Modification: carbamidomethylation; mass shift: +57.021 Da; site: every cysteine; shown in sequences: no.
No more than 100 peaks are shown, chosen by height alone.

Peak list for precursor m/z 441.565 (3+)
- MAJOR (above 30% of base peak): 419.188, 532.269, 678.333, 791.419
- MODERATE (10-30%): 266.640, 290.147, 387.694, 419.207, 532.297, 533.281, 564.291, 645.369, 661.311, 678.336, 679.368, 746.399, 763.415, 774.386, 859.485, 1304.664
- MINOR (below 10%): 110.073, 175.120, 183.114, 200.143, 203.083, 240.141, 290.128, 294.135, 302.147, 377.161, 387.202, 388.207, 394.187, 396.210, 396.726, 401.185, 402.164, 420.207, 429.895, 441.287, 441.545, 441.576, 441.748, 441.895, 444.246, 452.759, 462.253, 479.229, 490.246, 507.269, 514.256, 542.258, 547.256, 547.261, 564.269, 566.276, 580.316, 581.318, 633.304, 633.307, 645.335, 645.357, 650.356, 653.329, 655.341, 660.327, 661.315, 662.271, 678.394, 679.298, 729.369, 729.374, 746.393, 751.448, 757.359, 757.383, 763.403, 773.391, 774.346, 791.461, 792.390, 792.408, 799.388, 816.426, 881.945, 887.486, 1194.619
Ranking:
#1 QAHGIGNILEDR - confident, 99%
Modified residues: none; Formula: C55H91N19O19; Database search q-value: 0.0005; Source protein: Trematode PH-like domain-containing protein (T265_08367, A0A074Z9A9); Protein positions: 69-80; Species: Opisthorchis viverrini
Identified fragments: 110.073 [imm H] | 175.120 [y1] | 266.640 [y4++] | 290.147 [y2] | 377.161 [b4-NH3] | 387.202 [b8-H2O++] | 387.694 [b8-NH3++] | 394.187 [b4] | 396.210 [b8++] | 401.185 [y3-H2O] | 402.164 [y3-NH3] | 419.188 [y3] | 444.246 [b9-NH3++] | 452.759 [b9++] | 490.246 [b5-NH3] | 507.269 [b5] | 514.256 [y4-H2O] | 532.269 [y4] | 533.281 [y4 isotope] | 547.261 [b6-NH3] | 564.291 [b6] | 566.276 [b11-NH3++] | 645.357 [y5] | 660.327 [b7-H2O] | 661.311 [b7-NH3] | 678.333 [b7] | 763.415 [a8] | 773.391 [b8-H2O] | 774.386 [b8-NH3] | 791.419 [b8] | 799.388 [y7-NH3] | 816.426 [y7] | 887.486 [b9-NH3] | 1194.619 [y11]

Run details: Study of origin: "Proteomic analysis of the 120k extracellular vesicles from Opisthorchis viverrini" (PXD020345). Species of origin: Opisthorchis viverrini. Vesicles from adult fluke culture medium purified by ultracentrifugation and an iodixanol gradient; trypsin shaving, sonication cargo release, Triton/SDS membrane solubilisation; in-gel digestion (5 slices); Eksigent nanoLC C18, TripleTOF 6600, positive mode, information-dependent acquisition. Sample conditions: material: 120k extracellular vesicles from adult worm excretory/secretory products; medium: RPMI 1640 with 1% glucose; extract: intravesicular cargo proteins (sonication release); fraction: gel slice 3. Cleaved with trypsin. The instrument was TripleTOF 6600.